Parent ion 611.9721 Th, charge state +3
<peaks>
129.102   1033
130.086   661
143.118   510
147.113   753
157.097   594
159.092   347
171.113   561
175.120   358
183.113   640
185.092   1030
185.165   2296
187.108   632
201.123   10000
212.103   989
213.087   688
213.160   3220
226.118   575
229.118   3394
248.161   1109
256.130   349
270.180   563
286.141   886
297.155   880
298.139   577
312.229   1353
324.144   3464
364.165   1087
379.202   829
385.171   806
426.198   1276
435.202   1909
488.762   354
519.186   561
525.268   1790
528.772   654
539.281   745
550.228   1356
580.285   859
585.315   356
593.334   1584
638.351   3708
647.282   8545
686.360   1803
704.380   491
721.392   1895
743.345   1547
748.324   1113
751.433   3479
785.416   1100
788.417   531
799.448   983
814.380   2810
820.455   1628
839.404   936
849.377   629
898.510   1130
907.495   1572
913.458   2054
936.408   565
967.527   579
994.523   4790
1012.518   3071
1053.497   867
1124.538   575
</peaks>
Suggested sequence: IPAQEVLFSTTPDAC(cam)GK, 99%
Monoisotopic mass: 1832.8979 Da
Mass error: -1.8 ppm
Share of listed intensity explained: 37%
From protein: C2 domain-containing protein (NEMVEDRAFT_v1g98802, A7RZG6)
Residues: 597-613
Precursor neutral mass: 1832.894 Da
What each peak is: 647.282: y_6, 638.351: b_6, 751.433: b_7, 324.144: y_6(2+), 435.202: y_4, 525.268: int. PAQEV, 550.228: y_5, 426.198: int. PAQE, 898.510: b_8, 748.324: y_7, 364.165: y_3, 129.102: y_1-H2O, 297.155: int. PAQ, 385.171: int. TPDA, 147.113: y_1, 539.281: b_5, 130.086: y_1-NH3, 187.108: y_2-NH3, 849.377: y_8, 967.527: b_9-H2O, 936.408: y_9
Probable co-eluting peptide: VIVVAYANYGR/2 at m/z 612.84, with 175.120: y_1, 213.160: b_2, 312.229: b_3, 580.285: y_5, 743.345: y_6, 814.380: y_7, 913.458: y_8, 1012.518: y_9

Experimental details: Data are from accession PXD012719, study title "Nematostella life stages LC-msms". Origin (species): Nematostella vectensis. Proteolysis was carried out with trypsin. The spectra come from Q Exactive, and fragmentation was by HCD.